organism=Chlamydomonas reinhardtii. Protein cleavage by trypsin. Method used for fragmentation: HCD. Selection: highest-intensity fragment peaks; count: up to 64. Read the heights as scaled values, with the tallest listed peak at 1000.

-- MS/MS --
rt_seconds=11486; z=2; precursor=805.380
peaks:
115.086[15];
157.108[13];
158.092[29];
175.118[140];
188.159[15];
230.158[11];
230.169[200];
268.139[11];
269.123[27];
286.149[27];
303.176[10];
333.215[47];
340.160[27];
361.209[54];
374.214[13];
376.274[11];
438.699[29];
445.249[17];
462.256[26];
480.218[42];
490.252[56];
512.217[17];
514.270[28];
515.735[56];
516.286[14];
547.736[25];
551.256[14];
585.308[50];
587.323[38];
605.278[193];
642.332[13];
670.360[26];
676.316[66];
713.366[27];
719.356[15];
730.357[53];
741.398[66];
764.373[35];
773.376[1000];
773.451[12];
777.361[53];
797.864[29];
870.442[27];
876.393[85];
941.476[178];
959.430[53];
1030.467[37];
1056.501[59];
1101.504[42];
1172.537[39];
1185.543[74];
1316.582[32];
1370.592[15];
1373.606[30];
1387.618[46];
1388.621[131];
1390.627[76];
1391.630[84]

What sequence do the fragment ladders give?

Precursor record: m/z 805.380 | charge 2+ | neutral mass 1608.745 Da.

y series read C-terminus first; origin at water plus a proton (19.018):
y1 175.118: +156.100 = R
y2 303.176: +128.058 = Q
y3 374.214: +71.038 = A
y4 445.249: +71.035 = A
y5 516.286: +71.037 = A
y6 587.323: +71.037 = A
Difference between MH+ and the last y ion: 1022.43 = a gap (residues unknown)

Starting from a proton (1.007), the b series reads from the N-terminus:
b1 361.209: +360.202 = M with the terminal +229.16
b2 490.252: +129.043 = E
b3 605.278: +115.026 = D
b4 676.316: +71.038 = A
b6 876.393: +200.077 = maybe A + E; order not shown

From b 876.393, y 587.323 and the neutral mass: 147.04 = M(+15.99)

Sequence with mass gaps: [TMT6plex]-MEDA(200.077 Da)M[Oxidation]AAAAQR.

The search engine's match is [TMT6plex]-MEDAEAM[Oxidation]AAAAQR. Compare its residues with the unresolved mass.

200.077 = EA (calculated 200.080)
The peptide's calculated mass is 1608.744 Da.

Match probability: 0.99
Identified fragments: 175.118 y1 +R, 303.176 y2 +Q, 374.214 y3 +A, 445.249 y4 +A, 516.286 y5 +A, 587.323 y6 +A, 361.209 b1 +[TMT6plex]-M, 490.252 b2 +E, 605.278 b3 +D, 676.316 b4 +A, 876.393 b6 +EA, 157.108 y1-H2O, 158.092 y1-NH3, 286.149 y2-NH3, 670.360 y7-CH4SO, 741.398 y8-CH4SO, 870.442 y9-CH4SO, 941.476 y10-CH4SO, 1056.501 y11-CH4SO, 1185.543 y12-CH4SO, 959.430 b7-CH4SO, 1030.467 b8-CH4SO, 1101.504 b9-CH4SO, 1172.537 b10-CH4SO, 333.215 a1, 462.256 a2, 773.376 precursor-CH4SO(2+), 230.169 intact tag